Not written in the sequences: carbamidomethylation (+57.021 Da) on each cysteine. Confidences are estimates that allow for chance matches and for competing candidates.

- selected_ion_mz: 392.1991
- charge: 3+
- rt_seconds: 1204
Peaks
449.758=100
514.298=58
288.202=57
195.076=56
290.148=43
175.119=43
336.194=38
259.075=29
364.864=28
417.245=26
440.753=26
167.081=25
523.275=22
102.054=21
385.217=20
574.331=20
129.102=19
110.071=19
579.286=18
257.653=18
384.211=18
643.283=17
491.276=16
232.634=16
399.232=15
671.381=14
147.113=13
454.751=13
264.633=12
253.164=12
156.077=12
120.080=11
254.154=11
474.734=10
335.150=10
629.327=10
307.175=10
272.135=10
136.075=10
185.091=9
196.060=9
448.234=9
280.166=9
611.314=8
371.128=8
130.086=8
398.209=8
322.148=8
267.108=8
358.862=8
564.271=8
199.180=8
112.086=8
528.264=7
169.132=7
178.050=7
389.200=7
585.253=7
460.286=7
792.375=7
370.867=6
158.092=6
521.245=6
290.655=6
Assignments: {"175.119": "y1 +R", "288.202": "y2 +L", "417.245": "y3 +E", "514.298": "y4 +P", "257.653": "y4++", "629.327": "y5 +D", "449.758": "y7++ +LR", "523.275": "y8++ +M[Oxidation]", "158.092": "y1-NH3", "399.232": "y3-H2O", "611.314": "y5-H2O", "384.211": "y6-H2O++", "440.753": "y7-H2O++", "491.276": "y8-CH4SO++", "259.075": "b2-H2O", "528.264": "b4-H2O", "264.633": "b4-H2O++", "643.283": "b5-H2O", "322.148": "b5-H2O++", "102.054": "a1", "370.867": "precursor-CH4SO+++", "272.135": "internal RD", "385.217": "internal LRD", "112.086": "Imm-R-NH3"}
Top candidate: EM[Oxidation]LRDPELR
Confidence: 99%
Modifications: oxidation on M2
Molecular formula: C48H83N15O17S
Monoisotopic mass: 1173.5812 Da
Precursor error: -4.9 ppm
Explained intensity: 50%
Cleavages seen: 7 of 8
Species: Homo sapiens
Measured neutral mass: 1173.575 Da
Order not fixed by the main ion series: L3-R4

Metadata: Sample: Homo sapiens. The digestion used trypsin. Fragmented by HCD.